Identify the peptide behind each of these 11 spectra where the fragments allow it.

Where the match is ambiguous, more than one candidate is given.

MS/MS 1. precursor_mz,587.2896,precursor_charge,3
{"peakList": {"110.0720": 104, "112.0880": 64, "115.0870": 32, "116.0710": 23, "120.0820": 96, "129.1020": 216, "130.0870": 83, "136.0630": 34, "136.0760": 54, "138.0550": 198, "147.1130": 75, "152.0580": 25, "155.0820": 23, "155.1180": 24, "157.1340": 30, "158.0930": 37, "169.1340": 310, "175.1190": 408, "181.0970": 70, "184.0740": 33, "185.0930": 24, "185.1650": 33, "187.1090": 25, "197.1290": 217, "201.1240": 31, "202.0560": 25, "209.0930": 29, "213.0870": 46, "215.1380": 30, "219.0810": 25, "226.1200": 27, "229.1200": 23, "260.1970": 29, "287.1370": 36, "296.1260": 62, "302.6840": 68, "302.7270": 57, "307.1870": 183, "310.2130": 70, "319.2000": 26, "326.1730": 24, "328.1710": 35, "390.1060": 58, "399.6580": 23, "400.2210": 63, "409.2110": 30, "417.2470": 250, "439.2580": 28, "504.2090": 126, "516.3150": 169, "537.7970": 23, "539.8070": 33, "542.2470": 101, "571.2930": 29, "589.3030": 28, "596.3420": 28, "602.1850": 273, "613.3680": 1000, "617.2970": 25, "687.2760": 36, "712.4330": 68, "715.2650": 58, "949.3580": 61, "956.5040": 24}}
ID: EPT(+79.97)PDLTDVVPVIER
Probability: 90%
Close rivals: none found
What each peak is: y1 +R = 175.1190, y3 +IE = 417.2470, y4 +V = 516.3150, y5 +P = 613.3680, y5^2+ = 307.1870, y6 +V = 712.4330, b8 = 949.3580, y1-NH3 = 158.0930, y2-NH3 = 287.1370, y3-NH3 = 400.2210, y5-NH3 = 596.3420, b2-H2O = 209.0930, b3-H2O = 390.1060, b5-H2O = 602.1850, b6-H2O = 715.2650, int VP-CO = 169.1340, int PD-CO = 185.0930, int VP = 197.1290, int DL-CO = 201.1240, int PD = 213.0870, int LT = 215.1380, int DL = 229.1200, int PVI = 310.2130, int PDL = 326.1730, int PVIE = 439.2580, int PDLTD = 542.2470, immonium R-NH3 = 112.0880

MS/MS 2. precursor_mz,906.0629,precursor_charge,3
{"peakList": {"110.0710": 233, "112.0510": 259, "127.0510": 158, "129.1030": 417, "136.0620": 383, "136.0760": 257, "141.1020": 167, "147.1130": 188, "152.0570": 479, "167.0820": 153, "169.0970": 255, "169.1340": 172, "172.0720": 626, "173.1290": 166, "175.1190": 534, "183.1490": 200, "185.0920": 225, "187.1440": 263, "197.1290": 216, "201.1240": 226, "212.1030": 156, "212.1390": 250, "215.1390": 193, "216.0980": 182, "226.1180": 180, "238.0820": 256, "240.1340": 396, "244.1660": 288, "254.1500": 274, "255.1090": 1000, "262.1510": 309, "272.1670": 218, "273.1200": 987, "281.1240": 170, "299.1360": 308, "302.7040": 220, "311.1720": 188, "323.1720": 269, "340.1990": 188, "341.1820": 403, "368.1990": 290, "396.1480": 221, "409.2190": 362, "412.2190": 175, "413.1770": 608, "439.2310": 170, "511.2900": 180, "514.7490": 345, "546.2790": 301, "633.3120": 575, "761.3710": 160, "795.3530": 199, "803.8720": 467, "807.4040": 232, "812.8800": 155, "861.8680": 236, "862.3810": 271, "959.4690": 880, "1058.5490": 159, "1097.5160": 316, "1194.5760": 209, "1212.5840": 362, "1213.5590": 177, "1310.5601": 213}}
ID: GNTLASIAS(+79.97)VPSNNPSS(+79.97)PTQSHFSR
Probability: 50%
Close rivals: GNTLAS(+79.97)IASVPSNNPSS(+79.97)PTQSHFSR (prob. 40%)
What each peak is (top candidate): y1 +R = 175.1190, y2 +S = 262.1510, y3 +F = 409.2190, y4 +H = 546.2790, y5 +S = 633.3120, y6 +Q = 761.3710, y8 +PT = 959.4690, y11 +PSS(+79.97) = 1310.5601, y15^2+ = 861.8680, b2 +GN = 172.0720, b3 +T = 273.1200, y9-H3PO4^2+ = 514.7490, y11-H3PO4 = 1212.5840, y15-H3PO4^2+ = 812.8800, b3-H2O = 255.1090, b5-H2O = 439.2310, int PS-H2O = 167.0820, int VP-CO = 169.1340, int SI-CO = 173.1290, int PS = 185.0920, int TL-CO = 187.1440, int VP = 197.1290, int SI = 201.1240, int NP = 212.1030, int TL = 215.1390, int NT = 216.0980, int PSN-H2O = 281.1240, int PSN = 299.1360, int PSNN = 413.1770, immonium H = 110.0710

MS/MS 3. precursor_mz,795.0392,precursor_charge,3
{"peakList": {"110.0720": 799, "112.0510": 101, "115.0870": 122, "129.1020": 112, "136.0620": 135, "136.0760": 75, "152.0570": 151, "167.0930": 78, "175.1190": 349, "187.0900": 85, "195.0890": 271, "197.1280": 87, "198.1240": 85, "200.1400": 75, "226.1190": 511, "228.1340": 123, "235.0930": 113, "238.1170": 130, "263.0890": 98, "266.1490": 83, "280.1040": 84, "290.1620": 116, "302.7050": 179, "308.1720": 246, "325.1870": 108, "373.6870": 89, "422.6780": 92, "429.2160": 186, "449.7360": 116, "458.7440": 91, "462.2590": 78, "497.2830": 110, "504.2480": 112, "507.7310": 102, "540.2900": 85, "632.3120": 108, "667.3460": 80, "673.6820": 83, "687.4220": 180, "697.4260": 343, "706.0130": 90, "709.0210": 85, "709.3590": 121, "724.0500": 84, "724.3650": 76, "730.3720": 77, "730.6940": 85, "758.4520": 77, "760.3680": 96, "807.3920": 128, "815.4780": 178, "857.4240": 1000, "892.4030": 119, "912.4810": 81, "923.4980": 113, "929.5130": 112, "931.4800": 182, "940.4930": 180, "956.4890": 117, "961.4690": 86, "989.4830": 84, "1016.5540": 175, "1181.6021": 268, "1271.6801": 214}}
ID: LGHGSS(+79.97)LRGS(+79.97)PSASNGAGQTLLR
Probability: 45%
Close rivals: LGHGS(+79.97)SLRGS(+79.97)PSASNGAGQTLLR (prob. 35%); LGHGS(+79.97)S(+79.97)LRGSPSASNGAGQTLLR (prob. 5%)
What each peak is (top candidate): y1 +R = 175.1190, y6 = 687.4220, y7 +A = 758.4520, y8 +G = 815.4780, y9 +N = 929.5130, y10 +S = 1016.5540, y13 +PSA = 1271.6801, b3 +LGH = 308.1720, y9-NH3 = 912.4810, y20-H3PO4^2+ = 989.4830, b3-H2O = 290.1620, b10-H3PO4^2+ = 507.7310, b19-H3PO4^2+ = 892.4030, immonium H = 110.0720

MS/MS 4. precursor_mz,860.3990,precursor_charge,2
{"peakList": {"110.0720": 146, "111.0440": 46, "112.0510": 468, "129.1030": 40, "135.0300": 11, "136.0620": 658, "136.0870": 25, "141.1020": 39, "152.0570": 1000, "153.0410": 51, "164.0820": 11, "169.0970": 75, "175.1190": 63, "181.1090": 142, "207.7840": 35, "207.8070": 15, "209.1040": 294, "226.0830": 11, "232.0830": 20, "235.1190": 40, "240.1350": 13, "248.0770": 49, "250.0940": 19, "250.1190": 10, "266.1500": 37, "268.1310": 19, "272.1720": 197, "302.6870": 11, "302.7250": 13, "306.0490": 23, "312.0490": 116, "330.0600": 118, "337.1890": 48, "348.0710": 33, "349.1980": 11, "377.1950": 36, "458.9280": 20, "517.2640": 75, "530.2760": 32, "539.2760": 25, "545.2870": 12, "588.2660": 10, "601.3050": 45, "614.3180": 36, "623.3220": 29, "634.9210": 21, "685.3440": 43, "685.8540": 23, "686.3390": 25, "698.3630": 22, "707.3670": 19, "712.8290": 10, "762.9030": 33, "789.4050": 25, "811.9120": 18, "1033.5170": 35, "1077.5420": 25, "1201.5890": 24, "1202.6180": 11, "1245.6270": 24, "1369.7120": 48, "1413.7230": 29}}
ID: HAPAPAPHLSSNTS(+79.97)PR
Probability: 55%
Close rivals: HAPAPAPHLS(+79.97)SNTSPR (prob. 15%); HAPAPAPHLSS(+79.97)NTSPR (prob. 10%)
What each peak is (top candidate): y1 +R = 175.1190, y2 +P = 272.1720, y10^2+ = 588.2660, b2 +HA = 209.1040, b4 +PA = 377.1950, b6 +PA = 545.2870, y10-H3PO4 = 1077.5420, y10-H3PO4^2+ = 539.2760, y12-H3PO4 = 1245.6270, y12-H3PO4^2+ = 623.3220, y14-H3PO4 = 1413.7230, y14-H3PO4^2+ = 707.3670, a2 = 181.1090, a4 = 349.1980, int APA = 240.1350, int PAP = 266.1500, int APAP = 337.1890, immonium H = 110.0720

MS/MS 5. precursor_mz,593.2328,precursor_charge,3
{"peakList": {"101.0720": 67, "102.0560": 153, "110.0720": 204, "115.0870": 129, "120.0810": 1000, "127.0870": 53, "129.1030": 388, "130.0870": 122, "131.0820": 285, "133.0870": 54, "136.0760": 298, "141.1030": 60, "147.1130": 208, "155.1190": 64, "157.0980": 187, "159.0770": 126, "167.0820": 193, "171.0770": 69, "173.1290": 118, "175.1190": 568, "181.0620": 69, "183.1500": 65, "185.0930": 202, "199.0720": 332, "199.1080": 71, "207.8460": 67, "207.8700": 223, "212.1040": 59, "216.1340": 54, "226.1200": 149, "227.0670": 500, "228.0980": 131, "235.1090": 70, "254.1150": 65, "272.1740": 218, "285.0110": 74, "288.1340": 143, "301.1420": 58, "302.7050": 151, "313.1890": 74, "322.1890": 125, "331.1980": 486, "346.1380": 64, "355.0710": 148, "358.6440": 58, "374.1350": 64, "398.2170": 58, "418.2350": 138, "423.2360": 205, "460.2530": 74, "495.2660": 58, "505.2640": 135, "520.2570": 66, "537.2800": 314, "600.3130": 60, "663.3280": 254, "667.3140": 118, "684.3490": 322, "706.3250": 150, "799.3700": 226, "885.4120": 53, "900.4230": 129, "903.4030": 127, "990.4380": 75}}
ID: QSS(+79.97)NTS(+79.97)LTDFNTFR
Probability: 35%
Close rivals: QSSNT(+79.97)S(+79.97)LTDFNTFR (prob. 25%); QSS(+79.97)NT(+79.97)SLTDFNTFR (prob. 20%); QS(+79.97)SNTS(+79.97)LTDFNTFR (prob. 5%)
What each peak is (top candidate): y1 +R = 175.1190, y2 +F = 322.1890, y3 +T = 423.2360, y4 +N = 537.2800, y5 +F = 684.3490, y6 +D = 799.3700, y7 +T = 900.4230, y4-NH3 = 520.2570, y5-NH3 = 667.3140, b2-NH3 = 199.0720, a1 = 101.0720, immonium F = 120.0810

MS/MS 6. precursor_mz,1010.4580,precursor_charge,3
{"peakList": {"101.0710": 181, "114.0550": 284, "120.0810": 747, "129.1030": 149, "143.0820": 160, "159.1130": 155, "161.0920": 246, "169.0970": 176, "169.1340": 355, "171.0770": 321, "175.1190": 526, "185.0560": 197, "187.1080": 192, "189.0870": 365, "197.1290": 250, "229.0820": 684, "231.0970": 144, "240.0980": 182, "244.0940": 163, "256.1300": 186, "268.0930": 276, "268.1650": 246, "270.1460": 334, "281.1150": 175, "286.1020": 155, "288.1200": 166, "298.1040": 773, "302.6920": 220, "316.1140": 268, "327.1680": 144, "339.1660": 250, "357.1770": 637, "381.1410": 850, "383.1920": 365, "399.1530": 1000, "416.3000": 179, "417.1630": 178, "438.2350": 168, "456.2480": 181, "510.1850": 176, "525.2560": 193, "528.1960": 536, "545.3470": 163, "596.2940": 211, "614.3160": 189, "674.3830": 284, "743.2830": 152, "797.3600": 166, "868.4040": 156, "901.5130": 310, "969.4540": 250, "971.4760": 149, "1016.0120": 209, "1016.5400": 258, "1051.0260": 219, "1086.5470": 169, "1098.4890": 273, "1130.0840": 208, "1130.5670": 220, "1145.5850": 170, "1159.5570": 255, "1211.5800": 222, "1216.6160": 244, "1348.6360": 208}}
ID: TSVSVGT(+79.97)PVADQFADEEAEDQVEELRK
Probability: 50%
Close rivals: TSVS(+79.97)VGTPVADQFADEEAEDQVEELRK (prob. 30%)
What each peak is (top candidate): y3 +LRK = 416.3000, y4 +E = 545.3470, y5 +E = 674.3830, y7 +QV = 901.5130, y8 +D = 1016.5400, y9 +E = 1145.5850, y10 +A = 1216.6160, y20^2+ = 1159.5570, b2 +TS = 189.0870, y1-H2O = 129.1030, b2-H2O = 171.0770, b3-H2O = 270.1460, b4-H2O = 357.1770, b5-H2O = 456.2480, b7-H3PO4 = 614.3160, a2 = 161.0920, int PVA = 268.1650, int ADE-H2O = 298.1040, int ADE = 316.1140, int PVAD = 383.1920, immonium Q = 101.0710, immonium F = 120.0810

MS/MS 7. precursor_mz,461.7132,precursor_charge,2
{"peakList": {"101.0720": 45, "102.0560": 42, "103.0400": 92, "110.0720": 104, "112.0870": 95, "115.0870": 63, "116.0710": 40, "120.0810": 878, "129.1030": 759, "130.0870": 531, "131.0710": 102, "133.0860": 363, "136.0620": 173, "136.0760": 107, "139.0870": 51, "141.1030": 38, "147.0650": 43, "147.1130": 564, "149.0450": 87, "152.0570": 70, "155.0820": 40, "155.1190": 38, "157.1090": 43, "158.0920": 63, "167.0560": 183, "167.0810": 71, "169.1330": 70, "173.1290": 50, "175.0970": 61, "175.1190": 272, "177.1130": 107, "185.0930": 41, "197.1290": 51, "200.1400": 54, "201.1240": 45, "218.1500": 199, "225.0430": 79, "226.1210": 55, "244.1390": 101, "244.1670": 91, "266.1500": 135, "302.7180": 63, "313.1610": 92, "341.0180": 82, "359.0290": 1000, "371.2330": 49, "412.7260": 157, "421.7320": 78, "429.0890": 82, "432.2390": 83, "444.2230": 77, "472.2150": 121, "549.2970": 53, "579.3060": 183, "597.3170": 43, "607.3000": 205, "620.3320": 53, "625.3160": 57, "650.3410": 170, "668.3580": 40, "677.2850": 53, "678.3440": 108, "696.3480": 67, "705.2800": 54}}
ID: RSS(+79.97)FFAK
Probability: 85%
Close rivals: RS(+79.97)SFFAK (prob. 15%)
What each peak is (top candidate): y1 +K = 147.1130, y2 +A = 218.1500, b2 +RS = 244.1390, b5 +S(+79.97)FF = 705.2800, y1-H2O = 129.1030, y1-NH3 = 130.0870, y2-H2O = 200.1400, y2-NH3 = 201.1240, b3-H3PO4 = 313.1610, b5-H3PO4 = 607.3000, b6-H3PO4 = 678.3440, a5 = 677.2850, precursor-H3PO4^2+ = 412.7260, immonium R-NH3 = 112.0870, immonium F = 120.0810

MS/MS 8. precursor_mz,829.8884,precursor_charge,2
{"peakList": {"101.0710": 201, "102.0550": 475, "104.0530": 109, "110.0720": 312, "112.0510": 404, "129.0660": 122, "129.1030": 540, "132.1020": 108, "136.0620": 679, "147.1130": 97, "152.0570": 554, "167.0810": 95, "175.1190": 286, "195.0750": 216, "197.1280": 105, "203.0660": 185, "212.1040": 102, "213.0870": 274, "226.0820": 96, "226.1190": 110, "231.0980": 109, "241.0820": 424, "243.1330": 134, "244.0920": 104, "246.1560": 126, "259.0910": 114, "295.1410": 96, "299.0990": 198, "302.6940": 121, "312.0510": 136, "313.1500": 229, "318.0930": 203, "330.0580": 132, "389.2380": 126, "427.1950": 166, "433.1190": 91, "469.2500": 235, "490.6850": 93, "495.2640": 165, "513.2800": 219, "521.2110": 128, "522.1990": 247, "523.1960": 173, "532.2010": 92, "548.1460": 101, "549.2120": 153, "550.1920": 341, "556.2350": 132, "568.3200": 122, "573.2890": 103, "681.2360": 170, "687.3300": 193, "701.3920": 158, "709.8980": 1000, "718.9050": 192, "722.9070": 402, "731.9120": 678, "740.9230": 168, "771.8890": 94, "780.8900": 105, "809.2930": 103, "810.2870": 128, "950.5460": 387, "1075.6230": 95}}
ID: RAVS(+79.97)TPAIATPTS(+79.97)AR
Probability: 20%
Close rivals: RAVSTPAIAT(+79.97)PTS(+79.97)AR (prob. 20%); RAVST(+79.97)PAIATPTS(+79.97)AR (prob. 15%); RAVSTPAIAT(+79.97)PT(+79.97)SAR (prob. 5%)
What each peak is (top candidate): y1 +R = 175.1190, y2 +A = 246.1560, b11^2+ = 573.2890, y5-H3PO4 = 513.2800, b10-H3PO4 = 950.5460, precursor-H3PO4^2+ = 780.8900

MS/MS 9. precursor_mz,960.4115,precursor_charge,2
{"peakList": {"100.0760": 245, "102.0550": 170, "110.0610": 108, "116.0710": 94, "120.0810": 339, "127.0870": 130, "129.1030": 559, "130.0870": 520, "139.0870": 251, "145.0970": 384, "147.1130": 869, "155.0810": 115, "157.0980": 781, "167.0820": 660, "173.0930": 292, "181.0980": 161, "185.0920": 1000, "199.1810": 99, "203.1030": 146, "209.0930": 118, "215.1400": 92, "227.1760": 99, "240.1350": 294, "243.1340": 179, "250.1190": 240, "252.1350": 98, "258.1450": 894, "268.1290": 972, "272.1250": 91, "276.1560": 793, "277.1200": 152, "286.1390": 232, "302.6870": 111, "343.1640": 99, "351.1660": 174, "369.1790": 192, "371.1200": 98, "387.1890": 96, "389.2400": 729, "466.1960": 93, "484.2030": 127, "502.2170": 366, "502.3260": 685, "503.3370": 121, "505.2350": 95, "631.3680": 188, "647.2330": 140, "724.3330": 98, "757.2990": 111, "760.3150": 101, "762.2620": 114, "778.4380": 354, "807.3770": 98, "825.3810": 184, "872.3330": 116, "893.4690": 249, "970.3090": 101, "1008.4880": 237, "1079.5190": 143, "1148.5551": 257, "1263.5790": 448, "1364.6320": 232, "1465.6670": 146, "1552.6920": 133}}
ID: ATPSTTDS(+79.97)ADDFELLEK
Probability: 98%
Close rivals: none found
What each peak is: y1 +K = 147.1130, y2 +E = 276.1560, y3 +L = 389.2400, y4 +L = 502.3260, y5 +E = 631.3680, y6 +F = 778.4380, y7 +D = 893.4690, y8 +D = 1008.4880, y9 +A = 1079.5190, b2 +AT = 173.0930, y1-H2O = 129.1030, y1-NH3 = 130.0870, y2-H2O = 258.1450, y10-H3PO4 = 1148.5551, y11-H3PO4 = 1263.5790, y12-H3PO4 = 1364.6320, y13-H3PO4 = 1465.6670, y14-H3PO4 = 1552.6920, y15-H3PO4^2+ = 825.3810, b2-H2O = 155.0810, b3-H2O = 252.1350, a2 = 145.0970, int PS-CO = 157.0980, int PS-H2O = 167.0820, int PS = 185.0920, int LL-CO = 199.1810, int TT = 203.1030, int EL-CO = 215.1400, int LL = 227.1760, int EL = 243.1340, int TPS-H2O = 268.1290, int FE = 277.1200, int TPS = 286.1390, int TPST = 387.1890, int PSTTD = 502.2170, immonium E = 102.0550, immonium F = 120.0810

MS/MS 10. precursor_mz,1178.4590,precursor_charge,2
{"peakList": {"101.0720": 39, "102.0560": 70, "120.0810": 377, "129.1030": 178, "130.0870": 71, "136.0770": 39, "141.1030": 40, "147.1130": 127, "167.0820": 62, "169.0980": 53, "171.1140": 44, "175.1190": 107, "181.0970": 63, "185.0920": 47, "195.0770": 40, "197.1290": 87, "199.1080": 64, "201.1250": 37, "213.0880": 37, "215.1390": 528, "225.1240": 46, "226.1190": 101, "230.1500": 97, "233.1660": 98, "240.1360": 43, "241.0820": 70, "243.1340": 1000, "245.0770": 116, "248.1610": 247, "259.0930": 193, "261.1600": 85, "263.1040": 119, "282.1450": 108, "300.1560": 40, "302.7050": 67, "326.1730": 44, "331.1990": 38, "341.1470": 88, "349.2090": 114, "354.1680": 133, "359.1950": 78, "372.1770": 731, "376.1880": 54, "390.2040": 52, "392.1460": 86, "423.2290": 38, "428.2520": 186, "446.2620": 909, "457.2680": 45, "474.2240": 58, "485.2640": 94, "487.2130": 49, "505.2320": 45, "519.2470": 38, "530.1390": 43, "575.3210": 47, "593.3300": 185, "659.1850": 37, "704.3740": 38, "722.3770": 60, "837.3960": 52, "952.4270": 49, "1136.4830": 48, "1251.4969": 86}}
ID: LEELFDEMDS(+79.97)DDDEFPTTK
Probability: 99%
Close rivals: none found
What each peak is: y1 +K = 147.1130, y2 +T = 248.1610, y3 +T = 349.2090, y4 +P = 446.2620, y5 +F = 593.3300, y6 +E = 722.3770, y7 +D = 837.3960, y8 +D = 952.4270, b2 +LE = 243.1340, b3 +E = 372.1770, b4 +L = 485.2640, y1-H2O = 129.1030, y1-NH3 = 130.0870, y2-H2O = 230.1500, y3-H2O = 331.1990, y4-H2O = 428.2520, y5-H2O = 575.3210, y10-H3PO4 = 1136.4830, y11-H3PO4 = 1251.4969, b2-H2O = 225.1240, b3-H2O = 354.1680, a2 = 215.1390, a4 = 457.2680, int PT-CO = 171.1140, int PT-H2O = 181.0970, int PT = 199.1080, int LF-CO = 233.1660, int EE-H2O = 241.0820, int DE = 245.0770, int EE = 259.0930, int LF = 261.1600, int FD = 263.1040, int PTT-H2O = 282.1450, int PTT = 300.1560, int LFD = 376.1880, int ELF = 390.2040, int FDE = 392.1460, int ELFD = 505.2320, int EELF = 519.2470, immonium E = 102.0560, immonium F = 120.0810

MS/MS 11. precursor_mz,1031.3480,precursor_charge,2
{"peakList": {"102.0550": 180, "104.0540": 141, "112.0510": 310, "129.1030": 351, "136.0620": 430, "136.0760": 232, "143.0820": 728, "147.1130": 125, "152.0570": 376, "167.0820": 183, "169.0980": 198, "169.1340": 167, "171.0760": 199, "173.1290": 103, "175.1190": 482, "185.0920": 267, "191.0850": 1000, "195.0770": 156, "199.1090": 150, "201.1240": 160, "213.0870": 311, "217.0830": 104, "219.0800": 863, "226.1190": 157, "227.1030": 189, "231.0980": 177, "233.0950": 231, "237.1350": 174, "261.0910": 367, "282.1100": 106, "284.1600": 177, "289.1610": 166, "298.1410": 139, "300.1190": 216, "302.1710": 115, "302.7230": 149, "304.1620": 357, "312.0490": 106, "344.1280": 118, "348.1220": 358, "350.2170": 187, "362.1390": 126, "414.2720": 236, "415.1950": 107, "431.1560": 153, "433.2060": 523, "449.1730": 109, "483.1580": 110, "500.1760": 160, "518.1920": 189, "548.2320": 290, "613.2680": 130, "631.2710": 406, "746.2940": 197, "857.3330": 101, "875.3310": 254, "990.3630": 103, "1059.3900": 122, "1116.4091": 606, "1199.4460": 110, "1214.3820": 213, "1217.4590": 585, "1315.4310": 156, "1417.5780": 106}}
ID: SMETSLTGS(+79.97)DEDT(+79.97)DEER
Probability: 80%
Close rivals: SMETSLT(+79.97)GSDEDT(+79.97)DEER (prob. 15%)
What each peak is (top candidate): y1 +R = 175.1190, y2 +E = 304.1620, y3 +E = 433.2060, y4 +D = 548.2320, b2 +SM = 219.0800, b3 +E = 348.1220, b4 +T = 449.1730, y3-H2O = 415.1950, y6-H3PO4 = 746.2940, y7-H3PO4 = 875.3310, y8-H3PO4 = 990.3630, y10-H3PO4 = 1214.3820, b4-H2O = 431.1560, b5-H2O = 518.1920, b6-H2O = 631.2710, b12-H2O = 1315.4310, a2 = 191.0850, int TSL-H2O = 284.1600, int TSL = 302.1710, int MET-H2O = 344.1280, int MET = 362.1390, immonium E = 102.0550, immonium M = 104.0540

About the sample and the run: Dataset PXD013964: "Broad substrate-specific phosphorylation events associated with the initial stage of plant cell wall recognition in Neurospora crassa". The sample was taken from Neurospora crassa. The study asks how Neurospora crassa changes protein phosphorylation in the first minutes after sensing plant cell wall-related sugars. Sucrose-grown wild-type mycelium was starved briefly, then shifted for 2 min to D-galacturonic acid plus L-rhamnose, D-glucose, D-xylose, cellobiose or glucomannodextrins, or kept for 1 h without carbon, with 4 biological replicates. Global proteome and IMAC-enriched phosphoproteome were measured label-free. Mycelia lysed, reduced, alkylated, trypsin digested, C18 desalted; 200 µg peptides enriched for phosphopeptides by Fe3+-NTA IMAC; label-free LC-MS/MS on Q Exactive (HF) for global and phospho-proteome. The peptides result from digestion with trypsin.